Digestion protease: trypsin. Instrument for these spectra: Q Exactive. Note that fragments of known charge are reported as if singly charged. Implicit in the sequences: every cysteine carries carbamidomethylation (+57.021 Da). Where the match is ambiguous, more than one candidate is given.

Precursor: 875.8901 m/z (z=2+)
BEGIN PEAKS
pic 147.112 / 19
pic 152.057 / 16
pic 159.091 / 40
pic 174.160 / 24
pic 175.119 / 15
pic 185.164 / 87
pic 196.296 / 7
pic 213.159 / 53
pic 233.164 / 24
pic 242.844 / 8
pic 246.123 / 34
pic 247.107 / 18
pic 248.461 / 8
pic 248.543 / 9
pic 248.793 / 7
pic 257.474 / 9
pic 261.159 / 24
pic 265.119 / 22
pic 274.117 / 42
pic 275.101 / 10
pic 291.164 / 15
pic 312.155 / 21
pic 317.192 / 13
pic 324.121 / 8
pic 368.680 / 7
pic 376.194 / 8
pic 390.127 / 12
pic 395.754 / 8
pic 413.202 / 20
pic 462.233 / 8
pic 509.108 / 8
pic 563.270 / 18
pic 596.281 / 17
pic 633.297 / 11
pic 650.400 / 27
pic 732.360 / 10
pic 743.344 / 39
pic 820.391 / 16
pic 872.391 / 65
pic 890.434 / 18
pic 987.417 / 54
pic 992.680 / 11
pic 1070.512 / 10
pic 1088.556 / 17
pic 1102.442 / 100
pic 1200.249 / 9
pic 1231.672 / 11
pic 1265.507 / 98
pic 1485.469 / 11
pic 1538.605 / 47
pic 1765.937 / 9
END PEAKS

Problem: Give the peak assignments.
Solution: 175.119 y1 | 376.194 y3 | 596.281 y5 | 743.344 y6 | 872.391 y7 | 987.417 y8 | 1102.442 y9 | 1265.507 y10 | 1538.605 y12 | 213.159 b2 | 185.164 a2 | 246.123 internal SW-CO | 274.117 internal SW | 159.091 W immonium

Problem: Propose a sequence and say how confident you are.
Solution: LVSWYDN[Deamidated]EFGYSNR, high, 99%

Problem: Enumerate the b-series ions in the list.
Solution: b2.